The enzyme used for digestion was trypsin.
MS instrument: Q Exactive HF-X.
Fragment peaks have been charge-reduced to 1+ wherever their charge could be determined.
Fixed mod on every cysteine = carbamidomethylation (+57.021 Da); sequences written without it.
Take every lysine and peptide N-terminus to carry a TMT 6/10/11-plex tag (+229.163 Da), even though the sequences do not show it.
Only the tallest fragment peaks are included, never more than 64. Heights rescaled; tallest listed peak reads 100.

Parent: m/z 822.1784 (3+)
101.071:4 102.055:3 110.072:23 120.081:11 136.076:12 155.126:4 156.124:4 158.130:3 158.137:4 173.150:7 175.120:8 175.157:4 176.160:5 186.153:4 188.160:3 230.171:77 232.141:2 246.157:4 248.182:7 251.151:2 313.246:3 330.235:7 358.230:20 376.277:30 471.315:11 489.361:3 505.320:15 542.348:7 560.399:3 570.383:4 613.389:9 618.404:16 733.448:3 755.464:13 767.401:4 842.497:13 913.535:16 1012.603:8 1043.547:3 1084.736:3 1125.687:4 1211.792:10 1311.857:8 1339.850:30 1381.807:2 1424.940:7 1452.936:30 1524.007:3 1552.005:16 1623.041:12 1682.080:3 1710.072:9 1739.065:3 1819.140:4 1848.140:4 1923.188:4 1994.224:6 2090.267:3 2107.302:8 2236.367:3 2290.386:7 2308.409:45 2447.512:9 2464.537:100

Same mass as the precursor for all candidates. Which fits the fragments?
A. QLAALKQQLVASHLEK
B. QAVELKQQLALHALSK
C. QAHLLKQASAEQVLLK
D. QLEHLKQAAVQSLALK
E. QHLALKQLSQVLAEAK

A

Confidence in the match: 99%
Identified fragments: {"2464.537": "precursor", "230.171": "tag ion", "376.277": "y1", "1452.936": "b9", "1339.850": "b8", "110.072": "imm(H)", "358.230": "b1", "913.535": "y6", "1552.005": "b10", "618.404": "y3", "505.320": "y2", "755.464": "y4", "842.497": "y5", "1623.041": "b11", "471.315": "b2", "1211.792": "b7", "1710.072": "b12", "613.389": "b4", "1012.603": "y7", "2107.302": "y15", "1311.857": "a8", "542.348": "b3", "330.235": "a1", "1424.940": "a9", "1994.224": "y14", "1923.188": "y13", "1125.687": "y8", "101.071": "imm(Q)", "1524.007": "a10", "2090.267": "y15-NH3", "102.055": "imm(E)", "1739.065": "y11", "1682.080": "a12", "251.151": "int HL", "1381.807": "y10"}